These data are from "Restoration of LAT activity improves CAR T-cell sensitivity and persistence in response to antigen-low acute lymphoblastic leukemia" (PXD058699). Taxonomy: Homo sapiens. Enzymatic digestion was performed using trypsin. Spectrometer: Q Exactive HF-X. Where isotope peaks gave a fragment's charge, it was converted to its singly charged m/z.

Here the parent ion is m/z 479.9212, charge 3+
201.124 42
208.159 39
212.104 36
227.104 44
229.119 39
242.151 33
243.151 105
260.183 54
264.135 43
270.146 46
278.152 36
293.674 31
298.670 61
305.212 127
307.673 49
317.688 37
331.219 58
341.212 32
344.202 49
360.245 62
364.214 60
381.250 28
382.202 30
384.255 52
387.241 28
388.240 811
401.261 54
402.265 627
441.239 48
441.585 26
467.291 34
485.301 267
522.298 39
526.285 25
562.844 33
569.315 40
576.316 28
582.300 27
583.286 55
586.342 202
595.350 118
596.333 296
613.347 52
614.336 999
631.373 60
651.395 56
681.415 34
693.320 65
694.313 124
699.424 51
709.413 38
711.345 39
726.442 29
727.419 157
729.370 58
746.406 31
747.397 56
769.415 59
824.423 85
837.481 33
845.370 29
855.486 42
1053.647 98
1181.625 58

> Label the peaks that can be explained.
y2 +GK[+4.0251] (208.159) | y3 +P (305.212) | y4 +P (402.265) | y5 +T[+79.9663] (583.286) | y6 +Q (711.345) | y7 +L (824.423) | b2 +R[+6.0201]P (260.183) | b3 +A (331.219) | b4 +G (388.240) | b5²⁺ +P (243.151) | b6 +E (614.336) | b6²⁺ (307.673) | b7 +L (727.419) | b7²⁺ (364.214) | b8 +Q (855.486) | y4-H2O (384.255) | y6-H2O (693.320) | y6-NH3 (694.313) | y7-H3PO4 (726.442) | b6-H2O (596.333) | b6-H2O²⁺ (298.670) | b7-H2O (709.413) | a4 (360.245) | a6 (586.342) | a7 (699.424) | PE internal (227.104) | LQ internal (242.151)

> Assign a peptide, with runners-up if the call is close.
R[+6.0201]PAGPELQT[+79.9663]PPGK[+4.0251], 0.99

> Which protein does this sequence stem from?
Inner nuclear membrane protein Man1 (LEMD3, Q9Y2U8), residues 201 to 213.

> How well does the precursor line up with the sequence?
That is an error of -0.3 ppm, since the calculated m/z is 479.9213.

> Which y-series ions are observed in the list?
y2, y3, y4, y5, y6 and y7.

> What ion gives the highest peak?
It is b6 at m/z 614.336: the first 6 residues (RPAGPE), charge 1+.